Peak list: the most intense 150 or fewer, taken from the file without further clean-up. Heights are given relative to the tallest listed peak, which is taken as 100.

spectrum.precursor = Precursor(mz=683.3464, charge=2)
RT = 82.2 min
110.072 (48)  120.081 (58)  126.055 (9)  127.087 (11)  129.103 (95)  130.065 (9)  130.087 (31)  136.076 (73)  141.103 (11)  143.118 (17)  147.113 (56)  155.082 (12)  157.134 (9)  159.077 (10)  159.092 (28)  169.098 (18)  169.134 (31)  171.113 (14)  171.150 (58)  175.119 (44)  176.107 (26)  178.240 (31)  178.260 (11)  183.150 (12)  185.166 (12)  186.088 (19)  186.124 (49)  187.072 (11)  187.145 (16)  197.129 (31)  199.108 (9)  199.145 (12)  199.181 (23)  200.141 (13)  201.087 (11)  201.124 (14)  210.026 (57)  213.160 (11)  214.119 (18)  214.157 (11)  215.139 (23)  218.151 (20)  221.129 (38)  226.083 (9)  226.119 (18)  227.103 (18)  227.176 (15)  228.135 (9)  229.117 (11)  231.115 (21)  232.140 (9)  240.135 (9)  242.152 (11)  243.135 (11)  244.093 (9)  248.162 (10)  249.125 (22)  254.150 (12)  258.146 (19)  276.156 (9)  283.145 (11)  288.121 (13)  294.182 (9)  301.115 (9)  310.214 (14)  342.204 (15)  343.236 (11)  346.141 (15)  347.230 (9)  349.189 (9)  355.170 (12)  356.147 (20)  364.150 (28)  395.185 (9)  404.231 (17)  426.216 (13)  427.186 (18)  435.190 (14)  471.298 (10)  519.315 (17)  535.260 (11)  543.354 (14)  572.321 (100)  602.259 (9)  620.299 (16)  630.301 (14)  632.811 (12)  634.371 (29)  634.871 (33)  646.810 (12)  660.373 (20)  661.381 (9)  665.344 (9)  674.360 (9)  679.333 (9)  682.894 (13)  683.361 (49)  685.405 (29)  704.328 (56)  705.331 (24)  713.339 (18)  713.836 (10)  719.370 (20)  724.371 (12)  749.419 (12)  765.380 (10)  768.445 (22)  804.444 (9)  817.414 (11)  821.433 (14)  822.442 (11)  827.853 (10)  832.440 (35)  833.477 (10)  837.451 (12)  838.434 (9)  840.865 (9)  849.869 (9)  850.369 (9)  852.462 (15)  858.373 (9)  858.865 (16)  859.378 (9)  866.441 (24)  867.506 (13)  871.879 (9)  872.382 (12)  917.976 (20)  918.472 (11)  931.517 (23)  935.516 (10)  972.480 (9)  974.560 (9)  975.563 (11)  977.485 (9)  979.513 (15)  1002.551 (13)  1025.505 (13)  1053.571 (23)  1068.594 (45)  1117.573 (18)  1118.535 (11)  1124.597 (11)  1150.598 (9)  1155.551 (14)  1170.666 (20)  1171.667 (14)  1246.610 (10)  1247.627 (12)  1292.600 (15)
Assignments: 120.081 F immonium | 129.103 y_1-H2O | 130.087 y_1-NH3 | 147.113 y_1 | 159.092 W immonium | 200.141 y_2-H2O | 201.124 y_2-NH3 | 218.151 y_2 | 221.129 a_2 | 231.115 b_2-H2O | 249.125 b_2 | 288.121 TDA internal | 346.141 b_3-H2O | 364.150 b_3 | 404.231 y_3 | 426.216 PAWA internal | 435.190 b_4 | 572.321 y_5 | 685.405 y_6 | 768.445 y_7-CH4SO | 832.440 y_7 | 867.506 y_8-CH4SO | 931.517 y_8 | 1002.551 y_9 | 1053.571 y_10-CH4SO | 1117.573 y_10
Leading candidate: FTDAVM(ox)IPAWAK
Estimated probability: 0.99
Alternative assignments: -
PTMs: oxidation on M6 | Molecular formula: C64H96N14O17S | Calculated mass: 1364.6799 Da | Source protein: SLH domain-containing protein (Moth_2145, Q2RGK4) | Protein positions: 573-584 | Observed mass: 1364.678 Da | Residues the ladder does not order: F1-T2, P8-A9

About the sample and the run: organism=Moorella thermoacetica ATCC 39073. Recorded for this sample: strain: ATCC 39073. Proteins were cut into peptides with trypsin. Measured on Orbitrap Fusion Lumos (HCD).